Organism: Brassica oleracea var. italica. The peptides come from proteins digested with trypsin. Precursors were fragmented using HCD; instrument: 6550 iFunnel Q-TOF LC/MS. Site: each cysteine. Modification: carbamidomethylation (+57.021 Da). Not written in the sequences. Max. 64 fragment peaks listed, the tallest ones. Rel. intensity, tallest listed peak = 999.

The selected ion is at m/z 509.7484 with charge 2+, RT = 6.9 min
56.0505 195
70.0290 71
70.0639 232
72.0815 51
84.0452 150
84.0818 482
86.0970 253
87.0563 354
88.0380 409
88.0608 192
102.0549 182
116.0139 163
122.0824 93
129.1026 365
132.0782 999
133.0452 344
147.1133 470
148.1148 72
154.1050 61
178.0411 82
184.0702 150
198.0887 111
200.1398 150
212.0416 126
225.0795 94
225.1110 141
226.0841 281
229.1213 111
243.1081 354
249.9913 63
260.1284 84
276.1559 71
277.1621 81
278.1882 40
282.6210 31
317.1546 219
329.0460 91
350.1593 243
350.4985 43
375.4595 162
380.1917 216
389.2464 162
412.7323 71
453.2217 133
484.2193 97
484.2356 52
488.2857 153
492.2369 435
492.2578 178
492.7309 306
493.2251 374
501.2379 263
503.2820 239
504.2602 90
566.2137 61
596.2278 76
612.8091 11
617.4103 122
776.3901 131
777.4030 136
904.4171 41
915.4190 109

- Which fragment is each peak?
  imm(E-18) at 84.05, imm(K-17) at 84.08, imm(L/I) at 86.10, a1 at 87.06, imm(E) at 102.05, y1-18 at 129.10, y1 at 147.11, y1 13C at 148.11, b2-17 at 226.08, b2 at 243.11, y2 at 276.16, y6-17^2+ at 380.19, y3 at 389.25, p-17^2+ at 501.24, y4 at 503.28, y6 at 776.39

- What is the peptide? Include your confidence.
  {"NQCINLEK": "secure, 98%"}

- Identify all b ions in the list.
  b2.

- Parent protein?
  Knottins-like domain-containing protein (BOLC2T09341H, A0A3P6D7Z6), residues 52 to 59.

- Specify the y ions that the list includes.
  y1, y2, y3, y4 and y6.